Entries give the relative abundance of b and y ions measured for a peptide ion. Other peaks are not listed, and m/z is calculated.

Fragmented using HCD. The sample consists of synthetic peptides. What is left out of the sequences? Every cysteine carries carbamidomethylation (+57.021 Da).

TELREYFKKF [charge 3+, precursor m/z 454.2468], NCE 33
'166.09','0.49' <y1>;'231.10','0.40' <b2>;'294.18','1.00' <y2>;'366.71','0.04' <y5^2+>;'422.28','0.21' <y3>
'431.23','0.03' <y6^2+>;'500.28','0.17' <b4>;'509.28','0.13' <y7^2+>;'565.82','0.90' <y8^2+>;'569.34','0.10' <y4>
'598.33','0.13' <b9^2+>;'629.33','0.16' <b5>;'630.34','0.56' <y9^2+>;'732.41','0.08' <y5>;'792.39','0.13' <b6>
'939.46','0.11' <b7>;'1067.55','0.10' <b8>

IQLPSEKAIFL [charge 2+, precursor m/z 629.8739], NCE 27
'132.10','0.03' <y1>;'242.15','1.00' <b2>;'279.17','0.21' <y2>;'355.23','0.29' <b3>;'392.25','0.01' <y3>
'398.73','0.01' <b7^2+>;'434.25','0.03' <b8^2+>;'452.29','0.01' <b4>;'452.76','0.08' <y8^2+>;'463.29','0.01' <y4>
'490.79','0.02' <b9^2+>;'509.30','0.10' <y9^2+>;'539.32','0.01' <b5>;'564.33','0.04' <b10^2+>;'573.33','0.01' <y10^2+>
'591.39','0.02' <y5>;'668.36','0.01' <b6>;'720.43','0.01' <y6>;'796.46','0.01' <b7>;'807.46','0.02' <y7>
'867.49','0.05' <b8>;'904.51','0.47' <y8>;'980.58','0.13' <b9>;'1017.60','0.21' <y9>;'1127.65','0.02' <b10>
'1145.66','0.01' <y10>

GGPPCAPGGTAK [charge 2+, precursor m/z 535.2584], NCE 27
'147.11','0.04' <y1>;'212.10','0.06' <b3>;'218.15','0.01' <y2>;'309.16','0.02' <b4>;'429.71','0.04' <y9^2+>
'478.24','1.00' <y10^2+>;'506.75','0.01' <y11^2+>;'530.29','0.07' <y6>;'540.22','0.05' <b6>;'601.33','0.03' <y7>
'761.36','0.03' <y8>;'858.41','0.25' <y9>

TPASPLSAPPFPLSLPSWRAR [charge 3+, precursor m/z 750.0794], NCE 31
'175.12','0.05' <y1>;'199.11','0.14' <b2>;'246.16','0.01' <y2>;'270.14','0.18' <b3>;'357.18','0.28' <b4>
'386.71','0.02' <y6^2+>;'454.23','0.01' <b5>;'486.77','0.01' <y8^2+>;'567.31','0.03' <b6>;'591.84','0.05' <y10^2+>
'654.35','0.03' <b7>;'665.37','0.01' <y11^2+>;'675.37','0.01' <y5>;'713.90','0.06' <y12^2+>;'725.38','0.04' <b8>
'762.43','0.68' <y13^2+>;'772.42','0.04' <y6>;'797.95','0.17' <y14^2+>;'841.46','0.36' <y15^2+>;'898.00','0.14' <y16^2+>
'946.53','1.00' <y17^2+>;'972.54','0.01' <y8>;'990.05','0.20' <y18^2+>;'1025.57','0.15' <y19^2+>;'1066.56','0.02' <b11>
'1074.09','0.01' <y20^2+>;'1182.67','0.02' <y10>;'1426.80','0.01' <y12>;'1523.85','0.01' <y13>

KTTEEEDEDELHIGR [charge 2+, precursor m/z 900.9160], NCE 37
'175.12','0.70' <y1>;'232.14','0.71' <y2>;'345.22','0.53' <y3>;'482.28','0.65' <y4>;'595.37','0.83' <y5>
'724.41','0.87' <y6>;'839.44','0.41' <y7>;'968.48','1.00' <y8>;'1083.51','0.69' <y9>;'1212.55','0.86' <y10>
'1341.59','0.55' <y11>;'1470.63','0.45' <y12>;'1571.68','0.56' <y13>;'1672.73','0.38' <y14>

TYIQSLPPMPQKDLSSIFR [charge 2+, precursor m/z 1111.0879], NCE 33
'175.12','0.04' <y1>;'265.12','0.19' <b2>;'378.20','0.09' <b3>;'506.26','0.01' <b4>;'593.29','0.09' <b5>
'595.83','0.04' <y10^2+>;'661.35','0.01' <y11^2+>;'709.88','0.03' <y12^2+>;'722.42','0.11' <y6>;'758.40','1.00' <y13^2+>
'814.95','0.02' <y14^2+>;'922.49','0.04' <y16^2+>;'965.54','0.01' <y8>;'979.03','0.04' <y17^2+>;'1190.65','0.19' <y10>
'1321.69','0.02' <y11>;'1418.75','0.10' <y12>;'1515.80','0.69' <y13>;'1715.91','0.02' <y15>

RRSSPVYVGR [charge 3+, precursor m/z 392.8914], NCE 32
'157.11','0.09' <b2^2+>;'175.12','0.47' <y1>;'200.62','0.09' <b3^2+>;'232.14','0.18' <y2>;'244.14','0.07' <b4^2+>
'247.64','0.03' <y4^2+>;'292.67','0.03' <b5^2+>;'331.21','0.36' <y3>;'342.20','0.18' <b6^2+>;'345.70','0.05' <y6^2+>
'400.24','0.03' <b3>;'423.73','0.32' <b7^2+>;'473.27','0.10' <b8^2+>;'494.27','1.00' <y4>;'501.78','0.06' <b9^2+>
'510.78','0.16' <y9^2+>;'584.33','0.04' <b5>;'593.34','0.22' <y5>;'683.39','0.06' <b6>;'690.39','0.22' <y6>
'777.43','0.07' <y7>;'846.46','0.04' <b7>;'864.46','0.04' <y8>

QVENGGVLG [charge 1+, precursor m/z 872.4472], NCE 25
'471.22','0.19' <b4>;'585.26','0.80' <b6>;'684.33','1.00' <b7>;'797.42','0.57' <b8>

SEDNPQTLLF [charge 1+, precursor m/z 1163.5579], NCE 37
'166.09','0.04' <y1>;'217.08','1.00' <b2>;'279.17','0.16' <y2>;'332.11','0.70' <b3>;'446.15','0.77' <b4>
'543.20','0.46' <b5>;'671.26','0.09' <b6>;'718.41','0.05' <y6>;'772.31','0.16' <b7>;'885.39','0.07' <b8>

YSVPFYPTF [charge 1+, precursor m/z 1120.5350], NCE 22
'364.19','0.22' <y3>;'527.25','0.18' <y4>;'594.29','0.03' <b5>;'757.36','0.40' <b6>;'771.37','1.00' <y6>
'854.41','0.03' <b7>;'870.44','0.09' <y7>;'955.46','0.03' <b8>